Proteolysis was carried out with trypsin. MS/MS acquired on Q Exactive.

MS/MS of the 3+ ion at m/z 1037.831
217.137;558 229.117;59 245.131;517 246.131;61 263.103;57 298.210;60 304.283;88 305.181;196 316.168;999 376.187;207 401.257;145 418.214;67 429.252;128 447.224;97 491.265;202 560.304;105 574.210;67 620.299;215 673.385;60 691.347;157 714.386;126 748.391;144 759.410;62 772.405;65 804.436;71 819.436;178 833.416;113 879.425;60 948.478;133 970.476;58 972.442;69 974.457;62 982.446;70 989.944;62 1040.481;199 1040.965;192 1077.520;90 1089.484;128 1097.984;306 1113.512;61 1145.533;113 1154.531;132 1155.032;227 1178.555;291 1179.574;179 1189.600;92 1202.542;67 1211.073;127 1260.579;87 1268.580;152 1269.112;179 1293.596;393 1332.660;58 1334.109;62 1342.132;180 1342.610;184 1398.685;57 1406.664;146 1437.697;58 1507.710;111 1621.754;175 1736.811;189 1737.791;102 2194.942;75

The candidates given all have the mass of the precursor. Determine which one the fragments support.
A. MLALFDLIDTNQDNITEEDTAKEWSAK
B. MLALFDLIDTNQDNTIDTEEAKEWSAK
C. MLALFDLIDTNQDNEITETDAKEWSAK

MLALFDLIDTNQDNTIDTEEAKEWSAK, labeled B. Matched ions (b and y): 24 for A, 28 for B and 23 for C.

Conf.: 99%
What each peak is:
m/z 217.137: a2
m/z 229.117: DL internal
m/z 245.131: b2
m/z 246.131: y4^2
m/z 263.103: FD internal
m/z 298.210: LAL internal
m/z 305.181: y3
m/z 316.168: b3
m/z 376.187: LFD internal
m/z 401.257: a4
m/z 429.252: b4
m/z 447.224: ALFD internal
m/z 491.265: y4
m/z 620.299: y5
m/z 691.347: b6
m/z 748.391: y6
m/z 804.436: b7
m/z 819.436: y7
m/z 948.478: y8
m/z 989.944: y17^2
m/z 1040.481: y18^2
m/z 1077.520: y9
m/z 1089.484: y19-NH3^2
m/z 1097.984: y19^2
m/z 1145.533: y20-H2O^2
m/z 1154.531: y20^2
m/z 1155.032: y20^2+i
m/z 1178.555: y10
m/z 1202.542: y21-NH3^2
m/z 1211.073: y21^2
m/z 1268.580: y22^2
m/z 1293.596: y11
m/z 1342.132: y23^2
m/z 1398.685: y24^2
m/z 1406.664: y12
m/z 1507.710: y13
m/z 1621.754: y14
m/z 1736.811: y15
m/z 2194.942: y19